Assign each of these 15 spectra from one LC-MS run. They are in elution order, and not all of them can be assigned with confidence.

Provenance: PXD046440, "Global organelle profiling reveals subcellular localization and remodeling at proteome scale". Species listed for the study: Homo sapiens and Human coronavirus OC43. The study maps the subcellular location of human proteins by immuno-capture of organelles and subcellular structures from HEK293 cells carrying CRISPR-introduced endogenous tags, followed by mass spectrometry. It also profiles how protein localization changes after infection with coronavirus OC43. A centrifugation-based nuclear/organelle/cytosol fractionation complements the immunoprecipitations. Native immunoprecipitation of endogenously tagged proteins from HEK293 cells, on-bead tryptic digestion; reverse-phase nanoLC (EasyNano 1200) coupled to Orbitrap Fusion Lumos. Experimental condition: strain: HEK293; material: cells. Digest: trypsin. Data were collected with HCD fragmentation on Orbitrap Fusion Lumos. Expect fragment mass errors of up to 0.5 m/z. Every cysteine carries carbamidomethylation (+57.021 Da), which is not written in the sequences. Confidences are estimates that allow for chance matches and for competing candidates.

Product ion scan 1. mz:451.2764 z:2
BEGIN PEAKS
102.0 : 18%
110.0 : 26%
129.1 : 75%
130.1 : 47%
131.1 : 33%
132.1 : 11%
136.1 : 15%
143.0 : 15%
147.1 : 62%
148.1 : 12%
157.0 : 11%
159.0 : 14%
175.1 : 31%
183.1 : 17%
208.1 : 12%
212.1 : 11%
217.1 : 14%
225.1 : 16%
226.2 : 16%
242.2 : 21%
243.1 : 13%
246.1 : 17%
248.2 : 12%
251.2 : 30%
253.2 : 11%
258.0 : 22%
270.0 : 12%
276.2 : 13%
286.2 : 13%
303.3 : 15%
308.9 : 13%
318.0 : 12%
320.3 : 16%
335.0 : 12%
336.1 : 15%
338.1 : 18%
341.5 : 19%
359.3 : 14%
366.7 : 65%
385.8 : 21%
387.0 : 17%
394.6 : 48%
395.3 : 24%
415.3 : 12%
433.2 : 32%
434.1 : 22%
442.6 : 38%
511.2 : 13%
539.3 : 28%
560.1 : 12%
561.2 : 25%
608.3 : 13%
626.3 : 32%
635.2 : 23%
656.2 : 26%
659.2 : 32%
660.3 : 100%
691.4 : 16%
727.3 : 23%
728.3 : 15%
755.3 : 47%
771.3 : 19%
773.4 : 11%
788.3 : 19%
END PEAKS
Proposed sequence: LKVEREK (55%) / LKRLDEK (10%) / anything else (35%)
Measured neutral mass: 900.538 Da
Peak annotations, taking the likeliest candidate:
y1-H2O	129.1
y1	147.1
b2-NH3	225.1
b2	242.2
y2-H2O	258.0
y2	276.2
y6++	394.6
precursor-H2O++	442.6
y4	561.2
b5	626.3
y5	660.3
b6	755.3
y6-NH3	771.3
y6	788.3

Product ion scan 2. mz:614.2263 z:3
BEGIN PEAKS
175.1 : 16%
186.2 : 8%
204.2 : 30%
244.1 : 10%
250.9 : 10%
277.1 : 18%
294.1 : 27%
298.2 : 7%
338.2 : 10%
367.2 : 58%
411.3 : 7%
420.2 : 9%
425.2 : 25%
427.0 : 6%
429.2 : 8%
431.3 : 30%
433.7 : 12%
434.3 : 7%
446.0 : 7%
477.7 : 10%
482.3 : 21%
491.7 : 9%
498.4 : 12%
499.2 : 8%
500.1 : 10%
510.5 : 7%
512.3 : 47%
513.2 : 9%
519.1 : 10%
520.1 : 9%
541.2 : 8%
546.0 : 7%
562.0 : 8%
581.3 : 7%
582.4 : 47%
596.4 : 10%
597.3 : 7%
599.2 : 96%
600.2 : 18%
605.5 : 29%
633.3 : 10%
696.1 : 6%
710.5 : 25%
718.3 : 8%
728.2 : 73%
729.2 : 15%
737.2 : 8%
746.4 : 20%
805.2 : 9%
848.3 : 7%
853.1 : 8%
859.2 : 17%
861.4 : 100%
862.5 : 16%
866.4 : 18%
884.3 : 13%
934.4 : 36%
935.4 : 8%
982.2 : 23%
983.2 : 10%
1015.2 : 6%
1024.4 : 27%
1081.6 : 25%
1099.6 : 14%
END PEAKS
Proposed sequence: S[Phospho]TSSHGTDEMESSSYR (35%) / STS[Phospho]SHGTDEMESSSYR (25%) / STSS[Phospho]HGTDEMESSSYR (15%) / ST[Phospho]SSHGTDEMESSSYR (10%)
Measured neutral mass: 1839.657 Da
Peak annotations, taking the likeliest candidate:
y1	175.1
y2	338.2
y3	425.2
b8++	427.0
b9++	491.7
y4	512.3
y4 iso1	513.2
b5-H2O	562.0
y5-H2O	581.3
y5	599.2
y5 iso1	600.2
y6	728.2
y6 iso1	729.2
b8	853.1
y7	859.2
b9-H3PO4	884.3
b9	982.2
b9 iso1	983.2
b10-H3PO4	1015.2

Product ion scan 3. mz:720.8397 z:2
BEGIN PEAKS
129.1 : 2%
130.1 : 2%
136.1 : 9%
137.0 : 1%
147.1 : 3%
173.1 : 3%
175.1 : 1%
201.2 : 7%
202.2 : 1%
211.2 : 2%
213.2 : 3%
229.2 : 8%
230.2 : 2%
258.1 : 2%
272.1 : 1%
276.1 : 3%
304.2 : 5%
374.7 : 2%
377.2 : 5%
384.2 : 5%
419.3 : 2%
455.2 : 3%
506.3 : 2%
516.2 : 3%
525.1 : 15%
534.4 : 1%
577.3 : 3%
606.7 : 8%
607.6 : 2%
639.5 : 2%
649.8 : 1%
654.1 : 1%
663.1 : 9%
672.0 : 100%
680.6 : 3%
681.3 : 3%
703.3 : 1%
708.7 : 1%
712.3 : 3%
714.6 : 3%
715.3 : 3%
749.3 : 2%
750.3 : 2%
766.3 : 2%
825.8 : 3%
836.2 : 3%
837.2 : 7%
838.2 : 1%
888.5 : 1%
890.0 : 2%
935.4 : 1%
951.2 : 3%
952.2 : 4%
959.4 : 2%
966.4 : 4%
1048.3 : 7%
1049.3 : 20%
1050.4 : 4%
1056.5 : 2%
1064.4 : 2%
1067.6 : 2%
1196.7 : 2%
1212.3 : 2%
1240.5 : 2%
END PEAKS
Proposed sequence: RSAS[Phospho]APTLAETEK (80%) / RS[Phospho]ASAPTLAETEK (20%)
Measured neutral mass: 1439.665 Da
Peak annotations, taking the likeliest candidate:
y1	147.1
y2-H2O	258.1
y2	276.1
y3	377.2
b4-H3PO4	384.2
b9-H3PO4++	419.3
b5-H3PO4	455.2
y4	506.3
a5	525.1
y5	577.3
precursor-H3PO4++	672.0
b8-H3PO4	766.3
b9	935.4
y9	959.4
b10-H3PO4	966.4
b11-H3PO4	1067.6
b12-H3PO4	1196.7

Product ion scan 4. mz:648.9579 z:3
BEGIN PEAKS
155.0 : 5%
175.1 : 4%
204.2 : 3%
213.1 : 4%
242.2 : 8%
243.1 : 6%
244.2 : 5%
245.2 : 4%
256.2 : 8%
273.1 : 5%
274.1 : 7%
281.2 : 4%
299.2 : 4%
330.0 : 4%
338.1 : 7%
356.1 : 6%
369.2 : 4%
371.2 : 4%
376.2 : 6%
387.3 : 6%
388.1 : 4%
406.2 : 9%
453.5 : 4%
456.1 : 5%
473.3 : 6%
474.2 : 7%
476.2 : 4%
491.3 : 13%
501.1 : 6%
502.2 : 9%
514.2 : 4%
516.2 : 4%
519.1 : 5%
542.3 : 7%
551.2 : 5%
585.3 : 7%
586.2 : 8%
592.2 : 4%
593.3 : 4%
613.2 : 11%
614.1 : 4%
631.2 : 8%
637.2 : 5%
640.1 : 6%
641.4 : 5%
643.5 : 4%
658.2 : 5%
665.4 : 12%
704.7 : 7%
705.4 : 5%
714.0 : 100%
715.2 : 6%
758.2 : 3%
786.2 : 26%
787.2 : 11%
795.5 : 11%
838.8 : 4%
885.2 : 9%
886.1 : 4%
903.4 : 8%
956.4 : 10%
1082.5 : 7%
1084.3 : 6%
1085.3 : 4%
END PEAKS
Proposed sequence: GPNSYPGSTGAAVGAHDACR (99%)
Mods: only the fixed ones | Explained intensity: 50% | Bond coverage: 13 of 19 | Measured neutral mass: 1943.852 Da
Peak annotations:
b2	155.0
y1	175.1
b4-H2O	338.1
b4	356.1
y3	406.2
b5-NH3	502.2
y10++	514.2
b5	519.1
y5	658.2
y14++	665.4
y15++	714.0
y7	786.2
y7 iso1	787.2
y16++	795.5
y17++	838.8
y8	885.2
y8 iso1	886.1
y9	956.4
y11	1084.3
y11 iso1	1085.3

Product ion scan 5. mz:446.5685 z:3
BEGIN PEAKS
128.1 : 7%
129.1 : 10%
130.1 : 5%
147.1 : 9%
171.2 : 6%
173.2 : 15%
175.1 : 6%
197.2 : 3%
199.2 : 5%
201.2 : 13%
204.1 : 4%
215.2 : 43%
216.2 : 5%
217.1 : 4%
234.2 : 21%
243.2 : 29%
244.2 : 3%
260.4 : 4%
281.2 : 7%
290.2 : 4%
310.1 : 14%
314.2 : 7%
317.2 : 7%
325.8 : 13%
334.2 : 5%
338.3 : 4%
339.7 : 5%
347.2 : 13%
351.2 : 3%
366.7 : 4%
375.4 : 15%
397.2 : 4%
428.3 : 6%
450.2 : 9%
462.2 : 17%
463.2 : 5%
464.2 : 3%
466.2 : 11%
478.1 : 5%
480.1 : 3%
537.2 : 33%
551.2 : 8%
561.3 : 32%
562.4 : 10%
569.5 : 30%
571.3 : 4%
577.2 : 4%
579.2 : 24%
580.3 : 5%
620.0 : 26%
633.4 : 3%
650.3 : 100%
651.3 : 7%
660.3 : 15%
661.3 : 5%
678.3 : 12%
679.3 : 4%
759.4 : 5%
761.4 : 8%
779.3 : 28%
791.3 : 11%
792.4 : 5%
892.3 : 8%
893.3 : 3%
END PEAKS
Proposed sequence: ATSFATVVKDIEG (90%)
Mods: none | Explained intensity: 19% | Bond coverage: 5 of 12 | Measured neutral mass: 1336.684 Da
Peak annotations:
b6++	290.2
b7++	339.7
a5	450.2
y9++	466.2
b5	478.1
y5	561.3
y5 iso1	562.4
b6	579.2
b6 iso1	580.3
y6	660.3
y6 iso1	661.3
b7	678.3
b7 iso1	679.3

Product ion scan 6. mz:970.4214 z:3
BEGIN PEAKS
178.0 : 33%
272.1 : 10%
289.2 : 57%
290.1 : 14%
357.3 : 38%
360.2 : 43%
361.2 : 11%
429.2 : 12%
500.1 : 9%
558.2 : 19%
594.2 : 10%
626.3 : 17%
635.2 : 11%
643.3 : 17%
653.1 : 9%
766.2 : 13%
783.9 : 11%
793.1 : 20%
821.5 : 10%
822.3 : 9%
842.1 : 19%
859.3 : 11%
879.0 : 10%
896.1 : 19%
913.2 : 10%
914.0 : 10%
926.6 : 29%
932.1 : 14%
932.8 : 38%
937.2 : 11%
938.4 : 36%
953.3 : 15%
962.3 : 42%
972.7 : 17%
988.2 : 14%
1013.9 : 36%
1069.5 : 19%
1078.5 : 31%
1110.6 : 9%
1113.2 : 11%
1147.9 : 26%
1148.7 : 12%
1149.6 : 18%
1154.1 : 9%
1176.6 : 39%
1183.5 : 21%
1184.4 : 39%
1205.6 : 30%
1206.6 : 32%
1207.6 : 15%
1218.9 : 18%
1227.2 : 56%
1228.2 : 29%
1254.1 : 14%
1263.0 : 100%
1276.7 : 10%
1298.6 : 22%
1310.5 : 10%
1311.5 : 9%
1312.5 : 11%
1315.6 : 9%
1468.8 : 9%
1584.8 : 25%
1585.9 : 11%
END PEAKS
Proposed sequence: CQASASAESLNSHS[Phospho]GHPTADVQTFQAK (40%) / CQASASAESLNSHSGHPT[Phospho]ADVQTFQAK (20%) / CQASASAESLNSHSGHPTADVQT[Phospho]FQAK (10%) / CQASASAESLNS[Phospho]HSGHPTADVQTFQAK (5%) / anything else (25%)
Measured neutral mass: 2908.242 Da
Peak annotations, taking the likeliest candidate:
b2-NH3	272.1
b2	289.2
b3	360.2
b3 iso1	361.2
b4-H2O	429.2
b5-H2O	500.1
y5	594.2
b18+++	635.2
y14++	783.9
y7	821.5
y16++	896.1
y17++	953.3
y22-H3PO4++	1147.9
b22-H2O++	1149.6
y11	1205.6
b12	1206.6
b12 iso1	1207.6
y14-H3PO4	1468.8

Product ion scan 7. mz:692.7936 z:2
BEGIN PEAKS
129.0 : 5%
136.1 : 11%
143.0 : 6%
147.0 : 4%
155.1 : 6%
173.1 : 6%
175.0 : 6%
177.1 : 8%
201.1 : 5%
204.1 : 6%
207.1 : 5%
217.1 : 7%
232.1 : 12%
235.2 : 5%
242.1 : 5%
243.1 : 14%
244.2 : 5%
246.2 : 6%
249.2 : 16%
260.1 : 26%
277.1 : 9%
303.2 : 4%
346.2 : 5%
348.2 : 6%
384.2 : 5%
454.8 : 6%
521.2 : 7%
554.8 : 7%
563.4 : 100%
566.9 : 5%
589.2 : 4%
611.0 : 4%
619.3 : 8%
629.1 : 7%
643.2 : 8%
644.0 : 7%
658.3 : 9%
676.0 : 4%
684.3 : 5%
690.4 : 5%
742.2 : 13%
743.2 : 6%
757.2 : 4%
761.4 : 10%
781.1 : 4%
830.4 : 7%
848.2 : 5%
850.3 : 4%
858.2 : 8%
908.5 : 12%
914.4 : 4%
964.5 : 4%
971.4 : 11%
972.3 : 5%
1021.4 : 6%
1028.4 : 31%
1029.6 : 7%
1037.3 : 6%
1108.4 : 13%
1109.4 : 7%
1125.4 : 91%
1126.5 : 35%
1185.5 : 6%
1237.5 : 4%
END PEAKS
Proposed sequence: VCPGGGDICMYR (99%)
Mods: only the fixed ones | Explained intensity: 60% | Bond coverage: 7 of 11 | Measured neutral mass: 1383.573 Da
Peak annotations:
Imm-Y	136.1
y1	175.0
a2	232.1
b2-H2O	242.1
b2-NH3	243.1
b2	260.1
y10++	563.4
y4	629.1
b7	643.2
y5	742.2
y5 iso1	743.2
y7	914.4
y8	971.4
y8 iso1	972.3
y9	1028.4
y9 iso1	1029.6
y10-NH3	1108.4
y10-NH3 iso1	1109.4
y10	1125.4
y10 iso1	1126.5

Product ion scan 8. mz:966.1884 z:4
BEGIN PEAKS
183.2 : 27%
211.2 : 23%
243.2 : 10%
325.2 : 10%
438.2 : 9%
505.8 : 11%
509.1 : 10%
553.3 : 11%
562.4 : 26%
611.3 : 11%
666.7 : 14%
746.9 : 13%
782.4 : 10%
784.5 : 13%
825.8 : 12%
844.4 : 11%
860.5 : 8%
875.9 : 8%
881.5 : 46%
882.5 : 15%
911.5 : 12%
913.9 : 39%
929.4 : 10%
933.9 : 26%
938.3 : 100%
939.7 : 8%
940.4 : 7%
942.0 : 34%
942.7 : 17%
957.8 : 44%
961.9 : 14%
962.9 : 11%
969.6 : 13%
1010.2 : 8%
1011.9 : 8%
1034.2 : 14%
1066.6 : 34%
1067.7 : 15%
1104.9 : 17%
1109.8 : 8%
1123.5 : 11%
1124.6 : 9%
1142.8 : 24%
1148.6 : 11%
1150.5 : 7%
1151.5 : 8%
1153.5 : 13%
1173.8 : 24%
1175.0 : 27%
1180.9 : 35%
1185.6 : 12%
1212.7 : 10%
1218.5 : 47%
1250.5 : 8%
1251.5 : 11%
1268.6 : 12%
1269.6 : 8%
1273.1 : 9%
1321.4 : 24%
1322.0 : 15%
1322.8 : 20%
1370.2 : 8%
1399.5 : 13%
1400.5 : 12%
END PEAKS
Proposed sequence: IPLNLDGPHPS[Phospho]PPTPDSVGQLHIMDYNETHHEHS (90%)
Mods: phosphorylation on S11 | Explained intensity: 37% | Bond coverage: 12 of 33 | Measured neutral mass: 3860.724 Da
Peak annotations:
b2	211.2
y2	243.2
b11-H3PO4++	562.4
b6	666.7
b22+++	784.5
y13++	825.8
y23+++	881.5
b9-H2O	939.7
precursor-H3PO4++++	942.0
b9	957.8
y25+++	969.6
y28+++	1066.6
y29+++	1104.9
y30-H3PO4+++	1109.8
y9	1153.5
y20++	1173.8
y10	1268.6
y10 iso1	1269.6
y23++	1321.4
y11	1399.5
y11 iso1	1400.5

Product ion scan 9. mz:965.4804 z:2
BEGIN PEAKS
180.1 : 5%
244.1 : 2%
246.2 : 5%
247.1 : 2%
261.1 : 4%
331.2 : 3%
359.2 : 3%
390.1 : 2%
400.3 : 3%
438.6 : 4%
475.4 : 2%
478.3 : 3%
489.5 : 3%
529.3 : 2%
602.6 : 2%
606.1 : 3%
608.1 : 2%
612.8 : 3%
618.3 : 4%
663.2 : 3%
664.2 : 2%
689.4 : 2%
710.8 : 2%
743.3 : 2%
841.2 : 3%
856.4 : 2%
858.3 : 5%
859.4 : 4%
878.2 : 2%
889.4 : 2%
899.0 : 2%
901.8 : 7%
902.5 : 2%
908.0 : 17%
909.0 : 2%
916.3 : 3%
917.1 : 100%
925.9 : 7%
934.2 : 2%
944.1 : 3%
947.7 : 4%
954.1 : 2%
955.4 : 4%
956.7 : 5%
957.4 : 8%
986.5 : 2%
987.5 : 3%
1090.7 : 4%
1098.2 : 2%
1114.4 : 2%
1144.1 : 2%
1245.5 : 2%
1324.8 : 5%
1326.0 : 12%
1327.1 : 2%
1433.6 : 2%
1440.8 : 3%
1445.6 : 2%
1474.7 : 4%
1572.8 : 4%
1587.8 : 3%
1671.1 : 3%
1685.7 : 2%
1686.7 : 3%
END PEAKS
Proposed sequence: RSSS[Phospho]ETILSSLAGSDIVK (70%) / RSSSET[Phospho]ILSSLAGSDIVK (10%) / RSS[Phospho]SETILSSLAGSDIVK (10%) / anything else (10%)
Measured neutral mass: 1928.946 Da
Peak annotations, taking the likeliest candidate:
b2	244.1
y2	246.2
b3	331.2
y3	359.2
b4-H3PO4	400.3
b5-H3PO4	529.3
y6	618.3
y7	689.4
b7-H3PO4	743.3
b7	841.2
b8-H3PO4	856.4
y9	889.4
precursor-NH3++	957.4
b17-H3PO4	1685.7
y16	1686.7

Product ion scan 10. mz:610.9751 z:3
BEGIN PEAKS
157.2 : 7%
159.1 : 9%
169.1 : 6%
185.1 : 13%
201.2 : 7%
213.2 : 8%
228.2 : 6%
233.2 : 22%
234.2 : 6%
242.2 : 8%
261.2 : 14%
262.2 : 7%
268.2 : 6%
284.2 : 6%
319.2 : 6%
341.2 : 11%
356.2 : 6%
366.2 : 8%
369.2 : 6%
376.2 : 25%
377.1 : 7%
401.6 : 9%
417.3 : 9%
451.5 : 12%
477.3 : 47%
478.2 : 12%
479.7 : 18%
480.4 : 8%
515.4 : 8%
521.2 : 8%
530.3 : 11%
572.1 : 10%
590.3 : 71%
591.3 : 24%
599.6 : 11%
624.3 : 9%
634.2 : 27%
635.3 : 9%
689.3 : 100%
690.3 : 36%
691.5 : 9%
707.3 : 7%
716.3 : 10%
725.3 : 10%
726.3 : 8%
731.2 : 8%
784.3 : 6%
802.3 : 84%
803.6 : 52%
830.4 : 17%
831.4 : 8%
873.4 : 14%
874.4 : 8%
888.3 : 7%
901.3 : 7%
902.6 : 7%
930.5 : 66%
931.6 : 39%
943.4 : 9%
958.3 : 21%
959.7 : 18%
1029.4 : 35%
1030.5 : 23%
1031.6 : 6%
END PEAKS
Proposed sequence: no reliable match
Measured neutral mass: 1829.903 Da

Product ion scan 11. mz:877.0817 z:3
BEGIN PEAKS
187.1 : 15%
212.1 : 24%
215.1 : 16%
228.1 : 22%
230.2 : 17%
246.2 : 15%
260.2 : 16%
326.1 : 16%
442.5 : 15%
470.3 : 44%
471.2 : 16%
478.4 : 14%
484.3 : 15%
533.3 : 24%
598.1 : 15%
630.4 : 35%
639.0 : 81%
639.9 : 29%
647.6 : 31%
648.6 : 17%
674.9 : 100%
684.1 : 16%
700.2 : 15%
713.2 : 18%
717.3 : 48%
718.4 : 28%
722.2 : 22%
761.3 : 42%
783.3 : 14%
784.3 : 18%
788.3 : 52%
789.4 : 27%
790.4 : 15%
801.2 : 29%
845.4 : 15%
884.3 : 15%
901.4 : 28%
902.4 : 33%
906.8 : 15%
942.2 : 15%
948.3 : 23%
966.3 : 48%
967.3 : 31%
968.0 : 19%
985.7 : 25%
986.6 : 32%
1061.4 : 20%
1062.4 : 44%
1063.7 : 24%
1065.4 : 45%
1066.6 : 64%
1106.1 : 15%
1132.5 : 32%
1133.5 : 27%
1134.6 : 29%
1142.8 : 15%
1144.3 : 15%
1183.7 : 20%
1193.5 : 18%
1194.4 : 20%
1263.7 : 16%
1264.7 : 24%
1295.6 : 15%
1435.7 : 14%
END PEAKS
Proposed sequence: HVVQEEEDVQ[Deamidated]TAMACLASCPLLK (90%)
Mods: deamidation on Q10 | Explained intensity: 42% | Bond coverage: 15 of 22 | Measured neutral mass: 2628.223 Da
Peak annotations:
y3++	187.1
y2	260.2
y4	470.3
y4 iso1	471.2
b9++	533.3
y5	630.4
b12-H2O++	674.9
b12++	684.1
y6	717.3
b6	722.2
y14++	783.3
y7	788.3
y7 iso1	789.4
y8	901.4
b8	966.3
b8 iso1	967.3
y9	1061.4
b9	1065.4
y10	1132.5
y10 iso1	1133.5
b10	1194.4
b11	1295.6
y13	1435.7

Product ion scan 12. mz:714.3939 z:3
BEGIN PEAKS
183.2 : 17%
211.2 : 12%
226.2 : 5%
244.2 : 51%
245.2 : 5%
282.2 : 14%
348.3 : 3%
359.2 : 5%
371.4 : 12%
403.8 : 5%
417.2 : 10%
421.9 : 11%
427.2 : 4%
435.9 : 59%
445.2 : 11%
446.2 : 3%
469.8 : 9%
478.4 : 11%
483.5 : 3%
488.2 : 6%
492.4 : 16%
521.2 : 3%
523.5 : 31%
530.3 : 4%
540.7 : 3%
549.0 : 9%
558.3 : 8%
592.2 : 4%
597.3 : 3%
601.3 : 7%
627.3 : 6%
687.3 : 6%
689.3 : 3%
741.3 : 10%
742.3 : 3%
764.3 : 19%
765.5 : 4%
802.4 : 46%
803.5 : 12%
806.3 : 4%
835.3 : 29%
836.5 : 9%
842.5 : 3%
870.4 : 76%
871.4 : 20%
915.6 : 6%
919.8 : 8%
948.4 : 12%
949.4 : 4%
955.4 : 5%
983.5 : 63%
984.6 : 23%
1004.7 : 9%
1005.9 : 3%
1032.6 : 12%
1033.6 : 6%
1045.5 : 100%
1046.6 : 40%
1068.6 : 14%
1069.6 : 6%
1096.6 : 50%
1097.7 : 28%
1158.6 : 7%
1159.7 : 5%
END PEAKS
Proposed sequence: not identified
Measured neutral mass: 2140.160 Da

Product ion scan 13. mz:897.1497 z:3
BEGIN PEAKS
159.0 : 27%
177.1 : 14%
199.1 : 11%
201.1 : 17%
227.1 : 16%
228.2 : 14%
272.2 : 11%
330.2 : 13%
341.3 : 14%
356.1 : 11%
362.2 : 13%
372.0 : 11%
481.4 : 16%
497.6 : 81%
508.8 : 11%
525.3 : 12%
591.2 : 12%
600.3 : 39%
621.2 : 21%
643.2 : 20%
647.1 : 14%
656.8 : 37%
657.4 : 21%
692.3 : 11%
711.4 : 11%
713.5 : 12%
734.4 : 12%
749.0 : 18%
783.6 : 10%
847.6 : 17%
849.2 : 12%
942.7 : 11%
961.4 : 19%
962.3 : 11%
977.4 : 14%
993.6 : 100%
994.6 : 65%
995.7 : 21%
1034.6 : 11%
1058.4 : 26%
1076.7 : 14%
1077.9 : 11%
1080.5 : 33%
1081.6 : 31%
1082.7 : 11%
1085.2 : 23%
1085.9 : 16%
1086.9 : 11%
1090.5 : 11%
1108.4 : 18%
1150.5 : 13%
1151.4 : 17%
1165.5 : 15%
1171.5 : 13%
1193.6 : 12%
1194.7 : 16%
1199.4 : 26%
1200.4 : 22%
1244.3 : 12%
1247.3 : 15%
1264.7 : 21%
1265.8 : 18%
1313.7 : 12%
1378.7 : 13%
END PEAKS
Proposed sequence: GFGGAMTDAAALNILALSPPAQNLLLK plus a sodium ion in place of a proton (+21.982 Da), site not determined (40%) / anything else (60%)
Measured neutral mass: 2688.427 Da
Peak annotations:
a2	177.1
y3-NH3	356.1
b5-H2O	372.0
y9++	497.6
b13-H2O++	591.2
y5	600.3
b14++	656.8
y6-NH3	711.4
b15++	713.5
b16++	749.0
b18++	849.2
y9	993.6
y9 iso1	994.6
y20++	1034.6
y10	1080.5
y21++	1085.2
y11	1193.6
b13	1199.4
b13 iso1	1200.4
y12	1264.7
y12 iso1	1265.8

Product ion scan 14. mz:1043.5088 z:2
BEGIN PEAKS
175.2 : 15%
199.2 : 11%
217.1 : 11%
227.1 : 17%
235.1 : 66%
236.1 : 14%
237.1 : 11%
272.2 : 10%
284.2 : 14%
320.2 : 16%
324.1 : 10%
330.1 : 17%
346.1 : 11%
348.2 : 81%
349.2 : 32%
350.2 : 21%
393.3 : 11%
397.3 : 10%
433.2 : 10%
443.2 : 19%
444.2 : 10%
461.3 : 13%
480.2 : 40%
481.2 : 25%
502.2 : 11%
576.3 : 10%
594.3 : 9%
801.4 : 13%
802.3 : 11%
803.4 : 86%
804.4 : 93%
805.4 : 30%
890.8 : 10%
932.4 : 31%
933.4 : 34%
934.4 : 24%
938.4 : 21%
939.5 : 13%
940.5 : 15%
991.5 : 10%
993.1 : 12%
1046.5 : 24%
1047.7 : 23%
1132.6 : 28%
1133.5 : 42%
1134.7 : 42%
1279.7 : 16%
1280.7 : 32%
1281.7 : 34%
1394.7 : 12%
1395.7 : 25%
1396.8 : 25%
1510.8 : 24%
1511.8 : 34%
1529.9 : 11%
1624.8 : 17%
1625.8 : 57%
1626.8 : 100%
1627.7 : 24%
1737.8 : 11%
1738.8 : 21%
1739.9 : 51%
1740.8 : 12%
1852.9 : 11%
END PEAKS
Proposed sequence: no confident match
Measured neutral mass: 2085.003 Da

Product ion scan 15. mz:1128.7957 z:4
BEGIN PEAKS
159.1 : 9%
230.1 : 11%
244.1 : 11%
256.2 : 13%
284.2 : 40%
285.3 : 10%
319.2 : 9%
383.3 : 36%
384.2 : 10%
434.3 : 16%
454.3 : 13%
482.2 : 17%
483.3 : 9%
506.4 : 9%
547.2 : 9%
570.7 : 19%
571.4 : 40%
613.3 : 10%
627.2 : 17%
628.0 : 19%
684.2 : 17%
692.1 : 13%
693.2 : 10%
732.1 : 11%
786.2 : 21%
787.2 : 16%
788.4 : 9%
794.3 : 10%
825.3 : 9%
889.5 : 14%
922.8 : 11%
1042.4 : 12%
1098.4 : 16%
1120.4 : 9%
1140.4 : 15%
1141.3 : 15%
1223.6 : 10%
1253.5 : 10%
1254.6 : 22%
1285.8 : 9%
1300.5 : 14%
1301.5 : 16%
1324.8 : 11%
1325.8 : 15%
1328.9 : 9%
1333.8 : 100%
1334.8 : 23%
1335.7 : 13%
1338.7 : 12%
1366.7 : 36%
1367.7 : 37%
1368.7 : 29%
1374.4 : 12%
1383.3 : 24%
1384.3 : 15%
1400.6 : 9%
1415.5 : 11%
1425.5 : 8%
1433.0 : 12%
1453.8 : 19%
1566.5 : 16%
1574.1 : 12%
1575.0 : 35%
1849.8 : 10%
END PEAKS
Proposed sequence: DNDGRLDPQELLPWVVPNNQGIAQEEALHLIDEMDLN[Deamidated]GDK (90%)
Mods: deamidation on N37 | Explained intensity: 27% | Bond coverage: 11 of 39 | Measured neutral mass: 4511.154 Da
Peak annotations:
Imm-W	159.1
b2	230.1
y2-H2O	244.1
y3	319.2
y4	434.3
b9++	506.4
y5	547.2
b10++	570.7
b11++	627.2
b12++	684.2
b7	786.2
b14++	825.3
b10	1140.4
b11	1253.5
a12	1338.7
b12	1366.7
b12 iso1	1367.7
y12	1400.6
y28++	1574.1